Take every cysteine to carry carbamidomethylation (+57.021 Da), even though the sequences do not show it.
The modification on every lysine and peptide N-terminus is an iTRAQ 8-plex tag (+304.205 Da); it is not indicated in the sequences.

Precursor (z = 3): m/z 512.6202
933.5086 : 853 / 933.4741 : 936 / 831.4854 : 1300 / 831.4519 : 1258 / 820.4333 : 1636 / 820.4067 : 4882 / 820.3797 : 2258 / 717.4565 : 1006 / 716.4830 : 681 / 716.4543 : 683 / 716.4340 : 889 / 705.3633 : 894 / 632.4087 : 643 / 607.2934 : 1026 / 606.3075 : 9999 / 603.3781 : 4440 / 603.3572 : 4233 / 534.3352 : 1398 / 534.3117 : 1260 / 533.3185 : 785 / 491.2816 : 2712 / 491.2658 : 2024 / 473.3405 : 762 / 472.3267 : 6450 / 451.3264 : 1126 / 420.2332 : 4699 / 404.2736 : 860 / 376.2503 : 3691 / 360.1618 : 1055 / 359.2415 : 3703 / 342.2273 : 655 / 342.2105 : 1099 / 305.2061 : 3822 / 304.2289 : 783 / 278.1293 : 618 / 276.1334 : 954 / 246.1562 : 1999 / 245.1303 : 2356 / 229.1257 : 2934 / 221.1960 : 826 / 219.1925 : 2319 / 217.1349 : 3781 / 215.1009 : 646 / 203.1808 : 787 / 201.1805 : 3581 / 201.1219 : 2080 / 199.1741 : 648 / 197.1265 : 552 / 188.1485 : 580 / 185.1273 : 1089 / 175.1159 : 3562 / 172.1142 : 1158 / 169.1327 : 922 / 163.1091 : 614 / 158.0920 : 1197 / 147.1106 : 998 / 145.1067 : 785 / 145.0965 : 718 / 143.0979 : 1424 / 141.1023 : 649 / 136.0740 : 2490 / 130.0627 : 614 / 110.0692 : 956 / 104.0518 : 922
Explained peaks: 104.05 -> M immonium, 158.09 -> y_1-NH3, 175.12 -> y_1, 185.13 -> internal IA, 229.13 -> y_2-NH3, 245.13 -> internal LM, 246.16 -> y_2, 342.21 -> y_3-NH3, 359.24 -> y_3, 360.16 -> internal DLM, 376.25 -> b_1, 472.33 -> y_4, 491.28 -> b_2, 603.36 -> y_5, 606.31 -> b_3, 705.36 -> b_4, 716.45 -> y_6, 820.41 -> b_5, 831.49 -> y_7, 933.47 -> b_6
Call: ADDVDLMIIAR
Est. probability: 0.99
Formula: C59[13C]7H114N17[15N]O21S
Monoisotopic mass: 1534.8332 Da
Explained intensity: 47%
Bond coverage: 10 of 10
Precursor neutral mass: 1534.839 Da

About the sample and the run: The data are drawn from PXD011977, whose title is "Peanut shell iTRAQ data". Sampled organism(s): Arachis hypogaea. Sample details: run type: fraction series; material: shell; extract: high-pH reversed-phase peptide fraction; itraq channels: mixed treatment conditions. The protein sample was treated with trypsin for digestion. MS/MS acquired on TripleTOF 5600.